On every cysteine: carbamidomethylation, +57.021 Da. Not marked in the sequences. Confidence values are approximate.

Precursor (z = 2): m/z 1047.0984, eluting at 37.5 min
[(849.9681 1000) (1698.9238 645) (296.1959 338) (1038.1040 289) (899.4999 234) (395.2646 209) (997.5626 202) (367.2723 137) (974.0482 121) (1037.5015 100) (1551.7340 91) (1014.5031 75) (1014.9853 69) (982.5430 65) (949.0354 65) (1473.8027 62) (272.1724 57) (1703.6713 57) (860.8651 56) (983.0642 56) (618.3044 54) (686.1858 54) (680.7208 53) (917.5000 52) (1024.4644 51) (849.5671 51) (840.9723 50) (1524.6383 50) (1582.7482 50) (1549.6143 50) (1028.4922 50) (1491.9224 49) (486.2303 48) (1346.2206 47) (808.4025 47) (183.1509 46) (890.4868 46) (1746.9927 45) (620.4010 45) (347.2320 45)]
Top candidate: VPVVPQGTASLGFSRIHSLK
Conf.: fairly confident
Alternatives: none
PTMs: none | Chemical formula: C95H157N27O26 | Precursor mass error: +1.4 ppm | Neutral mass: 2092.182 Da | Order taken from the database: P5-Q6, G7-H17
Peak labels: y3 = 347.2320 | y14 = 1473.8027 | y16 = 1698.9238 | y16++ = 849.9681 | y17++ = 899.4999 | y18++ = 949.0354 | y19++ = 997.5626 | b3 = 296.1959 | b4 = 395.2646 | b18++ = 917.5000 | b19++ = 974.0482 | y17-H2O++ = 890.4868 | a4 = 367.2723

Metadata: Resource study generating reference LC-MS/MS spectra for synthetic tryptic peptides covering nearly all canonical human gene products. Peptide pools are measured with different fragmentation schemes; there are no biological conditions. Sample conditions: run type: standard. The spectra were recorded with HCD fragmentation. Source: synthetic peptides.